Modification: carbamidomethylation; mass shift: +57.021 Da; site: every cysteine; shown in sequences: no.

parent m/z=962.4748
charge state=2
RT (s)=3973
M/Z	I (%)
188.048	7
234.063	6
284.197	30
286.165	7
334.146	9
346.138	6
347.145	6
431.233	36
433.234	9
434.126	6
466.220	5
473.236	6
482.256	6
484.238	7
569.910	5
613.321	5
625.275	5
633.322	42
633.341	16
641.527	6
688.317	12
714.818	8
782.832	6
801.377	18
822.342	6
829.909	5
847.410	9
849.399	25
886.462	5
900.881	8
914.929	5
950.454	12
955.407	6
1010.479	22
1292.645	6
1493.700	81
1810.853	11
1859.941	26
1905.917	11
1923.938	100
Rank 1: IIGM(ox)PGDTIYVDPTSSNK, strong, 90%
Modified residues: oxidation on M4; Theoretical neutral mass: 1922.9295 Da; Precursor error: +2.9 ppm; Cleavages seen: 8 of 17; From protein: Mitochondrial inner membrane protease subunit 1 (imp1, O74800); Position in protein: 82-99; Organism: Schizosaccharomyces pombe; Neutral mass: 1922.935 Da; Order not fixed by the main ion series: P5-T8, V11-D12, P13-K18
Peaks accounted for: 284.20 b3, 431.23 b4, 484.24 PGDTI internal, 633.32 y6, 801.38 b8, 847.41 y8, 849.40 y16++, 1010.48 y9, 1493.70 y14, 1810.85 y17, 1923.94 prec

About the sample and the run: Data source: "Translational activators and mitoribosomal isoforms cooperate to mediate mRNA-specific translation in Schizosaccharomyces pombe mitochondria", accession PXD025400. The sample was prepared from Schizosaccharomyces pombe 927. Sample conditions: material: mitochondria; extract: anti-cMyc immunoprecipitate. Peptides were produced with trypsin as the protease. Mass spectrometer used: timsTOF Pro.